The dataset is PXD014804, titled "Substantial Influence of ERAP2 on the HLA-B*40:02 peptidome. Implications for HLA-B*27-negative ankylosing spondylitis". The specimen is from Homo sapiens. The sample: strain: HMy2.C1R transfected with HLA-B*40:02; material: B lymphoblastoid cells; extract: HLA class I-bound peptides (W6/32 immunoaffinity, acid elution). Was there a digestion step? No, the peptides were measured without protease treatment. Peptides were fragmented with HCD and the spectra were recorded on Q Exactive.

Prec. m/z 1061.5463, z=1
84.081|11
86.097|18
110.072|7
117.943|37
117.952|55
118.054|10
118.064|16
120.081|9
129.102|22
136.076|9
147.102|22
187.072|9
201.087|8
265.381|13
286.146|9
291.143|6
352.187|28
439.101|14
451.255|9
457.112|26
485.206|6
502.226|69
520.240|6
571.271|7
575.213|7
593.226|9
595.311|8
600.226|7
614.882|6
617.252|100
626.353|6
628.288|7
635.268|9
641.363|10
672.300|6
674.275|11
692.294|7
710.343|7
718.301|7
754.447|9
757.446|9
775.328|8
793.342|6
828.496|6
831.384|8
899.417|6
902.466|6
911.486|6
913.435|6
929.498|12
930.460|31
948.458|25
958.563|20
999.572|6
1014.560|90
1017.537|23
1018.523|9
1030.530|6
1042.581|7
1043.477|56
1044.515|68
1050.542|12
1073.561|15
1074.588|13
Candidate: RETDDTLVL 0.99
Theoretical neutral mass: 1060.5401 Da | Precursor mass error: -1.0 ppm | Share of listed intensity explained: 28% | Bond coverage: 5 of 8 | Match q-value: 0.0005 | Protein match: DNA damage-binding protein 1 (DDB1, Q16531) | Location: 419-427 | Species: Homo sapiens | Measured neutral mass: 1060.539 Da | Residues the ladder does not order: R1-D4
Annotation: 617.252: b5 | 502.226: b4 | 1044.515: parent-17 | 930.460: b8 | 86.097: immonium L/I | 831.384: b7 | 600.226: b5-17 | 718.301: b6